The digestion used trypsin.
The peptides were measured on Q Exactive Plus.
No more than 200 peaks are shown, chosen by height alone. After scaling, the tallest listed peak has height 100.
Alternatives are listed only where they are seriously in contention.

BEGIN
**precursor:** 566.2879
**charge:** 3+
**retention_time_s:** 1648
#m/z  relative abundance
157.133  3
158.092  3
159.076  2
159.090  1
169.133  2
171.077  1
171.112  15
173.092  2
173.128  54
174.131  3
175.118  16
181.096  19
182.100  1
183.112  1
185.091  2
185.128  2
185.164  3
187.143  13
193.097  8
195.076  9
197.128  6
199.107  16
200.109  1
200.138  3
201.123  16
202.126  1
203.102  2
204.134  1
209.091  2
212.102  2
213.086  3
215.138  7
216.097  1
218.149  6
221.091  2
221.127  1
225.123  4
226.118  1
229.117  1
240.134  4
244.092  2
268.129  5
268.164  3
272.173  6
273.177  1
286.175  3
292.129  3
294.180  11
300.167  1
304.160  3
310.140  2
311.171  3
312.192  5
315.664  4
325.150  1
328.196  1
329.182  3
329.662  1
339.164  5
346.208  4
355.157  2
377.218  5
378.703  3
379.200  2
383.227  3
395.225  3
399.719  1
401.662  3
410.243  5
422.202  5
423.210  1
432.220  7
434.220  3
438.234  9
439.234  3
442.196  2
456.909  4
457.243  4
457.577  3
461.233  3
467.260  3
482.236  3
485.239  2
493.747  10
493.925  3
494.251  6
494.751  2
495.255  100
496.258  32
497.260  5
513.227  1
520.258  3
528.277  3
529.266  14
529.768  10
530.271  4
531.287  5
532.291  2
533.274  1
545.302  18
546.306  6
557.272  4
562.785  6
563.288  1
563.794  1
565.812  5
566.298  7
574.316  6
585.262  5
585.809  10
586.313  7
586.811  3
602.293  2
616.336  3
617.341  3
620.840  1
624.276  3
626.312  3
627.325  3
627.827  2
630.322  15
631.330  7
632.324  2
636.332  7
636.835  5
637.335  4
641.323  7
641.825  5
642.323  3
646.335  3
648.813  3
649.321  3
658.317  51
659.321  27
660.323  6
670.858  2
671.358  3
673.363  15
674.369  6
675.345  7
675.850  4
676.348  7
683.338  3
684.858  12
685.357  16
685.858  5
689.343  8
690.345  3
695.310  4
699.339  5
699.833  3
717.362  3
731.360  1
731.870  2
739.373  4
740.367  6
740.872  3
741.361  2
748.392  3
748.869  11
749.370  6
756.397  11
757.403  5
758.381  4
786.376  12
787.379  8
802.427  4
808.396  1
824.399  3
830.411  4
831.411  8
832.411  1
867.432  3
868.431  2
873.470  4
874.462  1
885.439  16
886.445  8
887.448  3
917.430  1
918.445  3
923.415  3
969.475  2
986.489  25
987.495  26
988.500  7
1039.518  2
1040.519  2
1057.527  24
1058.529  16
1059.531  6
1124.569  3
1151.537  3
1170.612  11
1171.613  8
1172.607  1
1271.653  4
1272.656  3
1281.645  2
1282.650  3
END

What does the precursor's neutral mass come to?
1695.842 Da. Working: subtract the proton mass 1.00728 from the m/z, then multiply by 3.

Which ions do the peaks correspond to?
218.15: y2 | 346.21: y3 | 461.23: y4 | 574.32: y5 | 689.34: y6 | 802.43: y7 | 873.47: y8 | 987.50: y9 | 1124.57: y10 | 562.79: y10^2+ | 648.81: y11^2+ | 699.34: y12^2+ | 748.87: y13^2+ | 201.12: b2 | 824.40: b7 | 740.37: b13^2+ | 200.14: y2-H2O | 328.20: y3-H2O | 329.18: y3-NH3 | 183.11: b2-H2O | 383.23: b4-H2O | 731.36: b13-H2O^2+ | 173.13: a2 | 174.13: a2 M+1 | 202.13: b2 M+1 | 563.29: y10^2+ M+1 | 563.79: y10^2+ M+2 | 649.32: y11^2+ M+1 | 690.35: y6 M+1 | 740.87: b13^2+ M+1 | 749.37: y13^2+ M+1 | 988.50: y9 M+1

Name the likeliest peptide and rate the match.
  TVVTD[+57.0215]HNAIDLDQAK, 85%

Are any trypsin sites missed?
Missed sites: 0.

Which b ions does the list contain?
b2, b7 and b13.